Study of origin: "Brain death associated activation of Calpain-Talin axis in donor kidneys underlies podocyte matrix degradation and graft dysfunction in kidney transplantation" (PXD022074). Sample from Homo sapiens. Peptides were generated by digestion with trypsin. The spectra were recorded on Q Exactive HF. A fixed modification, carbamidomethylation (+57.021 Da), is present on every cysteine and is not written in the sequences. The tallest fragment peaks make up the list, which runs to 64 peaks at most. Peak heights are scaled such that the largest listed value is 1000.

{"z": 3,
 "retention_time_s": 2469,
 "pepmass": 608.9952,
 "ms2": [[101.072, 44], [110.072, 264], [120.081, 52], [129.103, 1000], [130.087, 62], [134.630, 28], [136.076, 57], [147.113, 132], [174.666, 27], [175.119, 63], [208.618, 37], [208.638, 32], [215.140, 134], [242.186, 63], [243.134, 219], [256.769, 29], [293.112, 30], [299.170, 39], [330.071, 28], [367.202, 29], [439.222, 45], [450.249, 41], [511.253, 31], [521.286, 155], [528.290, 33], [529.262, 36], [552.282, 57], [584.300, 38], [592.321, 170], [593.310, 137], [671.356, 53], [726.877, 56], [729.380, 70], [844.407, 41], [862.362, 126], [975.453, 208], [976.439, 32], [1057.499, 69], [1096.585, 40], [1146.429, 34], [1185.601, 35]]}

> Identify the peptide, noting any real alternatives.
LELQGVKGGVDHAAAFGR (confidence 0.99)

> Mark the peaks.
m/z 101.072: immonium Q
m/z 110.072: immonium H
m/z 120.081: immonium F
m/z 175.119: y1
m/z 215.140: a2
m/z 243.134: b2
m/z 299.170: int(LQG)
m/z 450.249: y4
m/z 521.286: y5
m/z 528.290: y16^3
m/z 529.262: y11^2
m/z 584.300: y12-18^2
m/z 592.321: y6
m/z 593.310: y12^2
m/z 671.356: y14^2
m/z 726.877: y15-17^2
m/z 729.380: y7
m/z 844.407: y8
m/z 1185.601: y12